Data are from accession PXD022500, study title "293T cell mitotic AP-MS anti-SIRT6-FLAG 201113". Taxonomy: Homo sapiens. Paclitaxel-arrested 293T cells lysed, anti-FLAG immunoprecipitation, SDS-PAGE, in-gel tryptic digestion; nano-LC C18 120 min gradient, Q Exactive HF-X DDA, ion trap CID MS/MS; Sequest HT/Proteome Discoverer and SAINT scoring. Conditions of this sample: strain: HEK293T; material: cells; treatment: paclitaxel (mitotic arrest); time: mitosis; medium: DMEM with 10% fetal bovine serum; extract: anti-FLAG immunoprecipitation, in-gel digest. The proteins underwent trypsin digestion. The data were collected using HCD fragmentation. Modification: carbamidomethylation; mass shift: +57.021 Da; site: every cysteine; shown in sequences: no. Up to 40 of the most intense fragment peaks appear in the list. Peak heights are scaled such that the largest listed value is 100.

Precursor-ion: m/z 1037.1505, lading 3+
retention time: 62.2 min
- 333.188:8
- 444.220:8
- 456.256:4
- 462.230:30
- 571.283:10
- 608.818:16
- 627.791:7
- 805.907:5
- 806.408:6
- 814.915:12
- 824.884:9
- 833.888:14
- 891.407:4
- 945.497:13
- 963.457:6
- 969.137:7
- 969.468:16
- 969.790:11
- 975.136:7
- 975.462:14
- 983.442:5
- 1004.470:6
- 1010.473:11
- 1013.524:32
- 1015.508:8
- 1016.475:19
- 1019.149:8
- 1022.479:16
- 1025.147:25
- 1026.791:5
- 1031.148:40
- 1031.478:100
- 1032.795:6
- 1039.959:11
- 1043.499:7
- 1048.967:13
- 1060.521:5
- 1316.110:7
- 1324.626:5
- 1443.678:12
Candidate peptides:
#1 GELRDTILDWEDSLPDRDLALADEASR with a calcium ion in place of two protons (+37.947 Da) (unlocalised) - tentative
Labelled peaks: 1031.478 (parent-NH3^3); 1031.148 (parent-H2O^3); 1013.524 (b9); 462.230 (y4); 608.818 (y11^2); 975.462 (y25^3 iso1); 1048.967 (y18^2); 945.497 (y9); 814.915 (y15^2); 1039.959 (y18-H2O^2); 571.283 (b5); 333.188 (y3); 444.220 (y4-H2O); 1043.499 (y10-NH3); 975.136 (y25^3); 806.408 (y15-NH3^2); 1060.521 (y10); 805.907 (y15-H2O^2); 891.407 (y16^2); 456.256 (b4)